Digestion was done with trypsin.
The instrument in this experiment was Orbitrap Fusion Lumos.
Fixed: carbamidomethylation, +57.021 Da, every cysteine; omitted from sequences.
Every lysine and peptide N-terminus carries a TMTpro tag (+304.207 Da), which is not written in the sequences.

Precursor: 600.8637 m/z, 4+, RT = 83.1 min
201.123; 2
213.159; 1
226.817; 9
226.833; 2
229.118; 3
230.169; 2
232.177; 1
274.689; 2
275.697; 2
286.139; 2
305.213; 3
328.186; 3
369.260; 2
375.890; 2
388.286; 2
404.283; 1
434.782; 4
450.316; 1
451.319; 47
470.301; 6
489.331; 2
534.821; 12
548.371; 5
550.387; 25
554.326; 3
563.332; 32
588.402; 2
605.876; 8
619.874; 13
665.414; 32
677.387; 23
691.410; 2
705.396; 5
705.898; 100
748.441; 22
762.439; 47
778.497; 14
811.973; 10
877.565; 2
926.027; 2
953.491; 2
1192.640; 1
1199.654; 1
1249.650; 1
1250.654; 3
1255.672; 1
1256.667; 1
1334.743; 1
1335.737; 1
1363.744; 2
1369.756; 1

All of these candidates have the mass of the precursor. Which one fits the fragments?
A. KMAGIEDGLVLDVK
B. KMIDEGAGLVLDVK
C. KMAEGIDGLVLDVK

Answer: C
Matched b and y ions stand at 15 for A, 13 for B and 17 for C.

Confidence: 0.99
Ions assigned:
201.123 ID-CO internal
213.159 LV internal
229.118 ID internal
275.697 y2²⁺
286.139 GID internal
305.213 whole tag
328.186 VLD internal
369.260 b1²⁺
434.782 b2²⁺
451.319 y1
470.301 b3²⁺
534.821 b4²⁺
550.387 y2
554.326 b5-H2O²⁺
563.332 b5²⁺
619.874 b6²⁺
665.414 y3
677.387 b7²⁺
705.898 b8²⁺
762.439 b9²⁺
778.497 y4
811.973 b10²⁺
877.565 y5
926.027 b12²⁺